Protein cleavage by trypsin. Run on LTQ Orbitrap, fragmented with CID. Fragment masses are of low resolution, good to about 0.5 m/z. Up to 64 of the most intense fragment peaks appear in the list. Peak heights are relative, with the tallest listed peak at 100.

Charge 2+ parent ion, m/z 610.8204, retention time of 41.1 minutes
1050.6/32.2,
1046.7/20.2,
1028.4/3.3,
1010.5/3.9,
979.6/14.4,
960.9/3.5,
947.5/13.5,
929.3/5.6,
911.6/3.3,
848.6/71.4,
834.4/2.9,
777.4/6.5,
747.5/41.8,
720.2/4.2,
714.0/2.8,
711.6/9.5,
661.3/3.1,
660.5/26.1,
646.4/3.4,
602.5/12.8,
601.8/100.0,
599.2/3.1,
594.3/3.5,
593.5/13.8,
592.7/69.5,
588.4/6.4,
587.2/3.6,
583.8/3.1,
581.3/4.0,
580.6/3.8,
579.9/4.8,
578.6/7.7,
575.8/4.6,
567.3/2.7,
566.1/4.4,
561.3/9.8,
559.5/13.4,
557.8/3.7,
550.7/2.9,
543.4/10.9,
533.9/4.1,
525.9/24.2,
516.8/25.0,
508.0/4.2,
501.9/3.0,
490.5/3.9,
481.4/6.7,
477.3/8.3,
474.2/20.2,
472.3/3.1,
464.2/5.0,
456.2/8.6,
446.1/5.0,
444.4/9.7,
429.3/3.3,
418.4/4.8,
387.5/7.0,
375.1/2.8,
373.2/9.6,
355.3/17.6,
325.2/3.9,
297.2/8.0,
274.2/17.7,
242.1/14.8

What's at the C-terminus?
Arginine, symbol R.

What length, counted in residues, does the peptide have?
It contains 12 residues.

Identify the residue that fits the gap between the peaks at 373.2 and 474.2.
gap=101.0; residue=threonine (T); residue mass=101.0

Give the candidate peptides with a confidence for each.
AVAMTSTDGLVR (prob. 99%)

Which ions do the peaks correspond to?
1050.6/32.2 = y10,
1046.7/20.2 = b11,
1028.4/3.3 = unassigned,
1010.5/3.9 = unassigned,
979.6/14.4 = y9,
960.9/3.5 = unassigned,
947.5/13.5 = b10,
929.3/5.6 = unassigned,
911.6/3.3 = unassigned,
848.6/71.4 = y8,
834.4/2.9 = b9,
777.4/6.5 = b8,
747.5/41.8 = y7,
720.2/4.2 = unassigned,
714.0/2.8 = unassigned,
711.6/9.5 = unassigned,
661.3/3.1 = y6 iso1,
660.5/26.1 = y6,
646.4/3.4 = unassigned,
602.5/12.8 = unassigned,
601.8/100.0 = p-H2O^2,
599.2/3.1 = unassigned,
594.3/3.5 = unassigned,
593.5/13.8 = unassigned,
592.7/69.5 = unassigned,
588.4/6.4 = unassigned,
587.2/3.6 = unassigned,
583.8/3.1 = unassigned,
581.3/4.0 = unassigned,
580.6/3.8 = unassigned,
579.9/4.8 = unassigned,
578.6/7.7 = unassigned,
575.8/4.6 = unassigned,
567.3/2.7 = unassigned,
566.1/4.4 = unassigned,
561.3/9.8 = b6,
559.5/13.4 = y5,
557.8/3.7 = unassigned,
550.7/2.9 = unassigned,
543.4/10.9 = b6-H2O,
533.9/4.1 = unassigned,
525.9/24.2 = y10^2,
516.8/25.0 = unassigned,
508.0/4.2 = unassigned,
501.9/3.0 = unassigned,
490.5/3.9 = y9^2,
481.4/6.7 = unassigned,
477.3/8.3 = unassigned,
474.2/20.2 = b5,
472.3/3.1 = unassigned,
464.2/5.0 = unassigned,
456.2/8.6 = b5-H2O,
446.1/5.0 = unassigned,
444.4/9.7 = y4,
429.3/3.3 = unassigned,
418.4/4.8 = unassigned,
387.5/7.0 = y3,
375.1/2.8 = unassigned,
373.2/9.6 = b4,
355.3/17.6 = b4-H2O,
325.2/3.9 = unassigned,
297.2/8.0 = unassigned,
274.2/17.7 = y2,
242.1/14.8 = b3